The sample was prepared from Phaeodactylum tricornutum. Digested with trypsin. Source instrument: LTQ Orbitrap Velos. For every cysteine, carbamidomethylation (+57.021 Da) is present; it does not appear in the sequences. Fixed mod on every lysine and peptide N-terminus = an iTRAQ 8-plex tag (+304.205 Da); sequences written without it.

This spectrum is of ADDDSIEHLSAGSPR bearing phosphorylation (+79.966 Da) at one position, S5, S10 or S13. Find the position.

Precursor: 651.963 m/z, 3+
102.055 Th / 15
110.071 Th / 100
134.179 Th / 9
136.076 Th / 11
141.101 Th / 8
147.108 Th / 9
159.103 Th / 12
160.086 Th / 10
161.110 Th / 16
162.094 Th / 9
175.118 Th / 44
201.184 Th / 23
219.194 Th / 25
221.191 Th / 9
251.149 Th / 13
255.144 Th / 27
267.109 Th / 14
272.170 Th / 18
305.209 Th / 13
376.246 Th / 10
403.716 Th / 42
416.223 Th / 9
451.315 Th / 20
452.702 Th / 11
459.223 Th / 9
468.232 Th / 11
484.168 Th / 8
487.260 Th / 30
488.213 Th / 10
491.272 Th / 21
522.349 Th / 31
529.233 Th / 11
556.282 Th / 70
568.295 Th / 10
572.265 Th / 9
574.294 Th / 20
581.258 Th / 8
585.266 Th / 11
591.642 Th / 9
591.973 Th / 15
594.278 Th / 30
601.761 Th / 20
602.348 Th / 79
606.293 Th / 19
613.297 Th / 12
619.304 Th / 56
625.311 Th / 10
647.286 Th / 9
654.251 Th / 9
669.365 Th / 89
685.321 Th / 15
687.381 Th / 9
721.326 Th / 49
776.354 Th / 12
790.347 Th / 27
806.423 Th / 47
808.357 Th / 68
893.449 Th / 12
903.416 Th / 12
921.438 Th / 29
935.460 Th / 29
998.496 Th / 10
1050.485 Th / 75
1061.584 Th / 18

Assigned site S10: ADDDSIEHLS(+79.97)AGSPR. y4 at 416.223 and y5 at 487.260: consistent with S10, not with S13. For b8 2+ at 594.278, b5 at 808.357 and b7 at 1050.485, S10 gives a match and placement on S5 gives none.

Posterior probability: 99%
Interpreted peaks: 102.055 imm E, 110.071 imm H, 175.118 y1, 251.149 int. HL, 255.144 y2-NH3, 267.109 int. EH, 272.170 y2, 305.209 cleaved tag, 376.246 b1, 403.716 y8-H3PO4 2+, 416.223 y4, 452.702 y8 2+, 468.232 y9-H3PO4 2+, 487.260 y5, 491.272 b2, 556.282 y6-H3PO4, 568.295 y11-H3PO4 2+, 585.266 b8-H2O 2+, 594.278 b8 2+, 606.293 b3, 619.304 precursor-H3PO4 3+, 654.251 y6, 669.365 y7-H3PO4, 685.321 b10-H3PO4 2+, 721.326 b4, 790.347 b5-H2O, 806.423 y8-H3PO4, 808.357 b5, 893.449 a6, 921.438 b6, 935.460 y9-H3PO4, 1050.485 b7